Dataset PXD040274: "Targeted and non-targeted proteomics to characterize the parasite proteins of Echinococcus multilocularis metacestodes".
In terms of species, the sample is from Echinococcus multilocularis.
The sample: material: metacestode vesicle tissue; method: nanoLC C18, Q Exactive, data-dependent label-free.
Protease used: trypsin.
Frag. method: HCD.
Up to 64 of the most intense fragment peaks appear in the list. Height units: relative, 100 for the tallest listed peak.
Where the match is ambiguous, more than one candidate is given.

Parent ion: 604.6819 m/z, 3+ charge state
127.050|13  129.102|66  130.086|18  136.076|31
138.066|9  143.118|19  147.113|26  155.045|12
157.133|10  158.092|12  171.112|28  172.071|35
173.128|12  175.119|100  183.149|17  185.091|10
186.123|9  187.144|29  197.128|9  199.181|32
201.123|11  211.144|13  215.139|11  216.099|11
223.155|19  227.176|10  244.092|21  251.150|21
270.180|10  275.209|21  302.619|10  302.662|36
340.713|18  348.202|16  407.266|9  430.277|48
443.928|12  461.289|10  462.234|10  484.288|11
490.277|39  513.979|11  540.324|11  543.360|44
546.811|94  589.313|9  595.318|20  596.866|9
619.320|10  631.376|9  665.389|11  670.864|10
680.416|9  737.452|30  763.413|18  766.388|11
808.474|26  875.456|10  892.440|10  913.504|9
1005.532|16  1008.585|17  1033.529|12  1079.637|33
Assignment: GNTPLHIASLAGHLGVVR
Chance of being right: 99%
Lower-ranked matches: -
Modifications: none; Bond coverage: 13 of 17; Protein match: Ankyrin (A0A068Y9K1); Position in protein: 84-101; Taxon: Echinococcus multilocularis; Measured neutral mass: 1811.024 Da
Marked peaks:
127.050|13(none)  129.102|66(none)  130.086|18(none)  136.076|31(none)
138.066|9(none)  143.118|19(none)  147.113|26(none)  155.045|12(b2-NH3)
157.133|10(none)  158.092|12(y1-NH3)  171.112|28(none)  172.071|35(b2)
173.128|12(none)  175.119|100(y1)  183.149|17(none)  185.091|10(none)
186.123|9(none)  187.144|29(none)  197.128|9(none)  199.181|32(none)
201.123|11(none)  211.144|13(none)  215.139|11(none)  216.099|11(none)
223.155|19(none)  227.176|10(none)  244.092|21(none)  251.150|21(none)
270.180|10(internal LGV)  275.209|21(none)  302.619|10(none)  302.662|36(none)
340.713|18(y6 2+)  348.202|16(internal PLH)  407.266|9(none)  430.277|48(y4)
443.928|12(none)  461.289|10(y9 2+)  462.234|10(none)  484.288|11(none)
490.277|39(none)  513.979|11(y15 3+)  540.324|11(y11 2+)  543.360|44(y5)
546.811|94(none)  589.313|9(none)  595.318|20(none)  596.866|9(y12 2+)
619.320|10(none)  631.376|9(none)  665.389|11(y13 2+)  670.864|10(none)
680.416|9(y6)  737.452|30(y7)  763.413|18(none)  766.388|11(none)
808.474|26(y8)  875.456|10(none)  892.440|10(none)  913.504|9(none)
1005.532|16(none)  1008.585|17(y10)  1033.529|12(none)  1079.637|33(y11)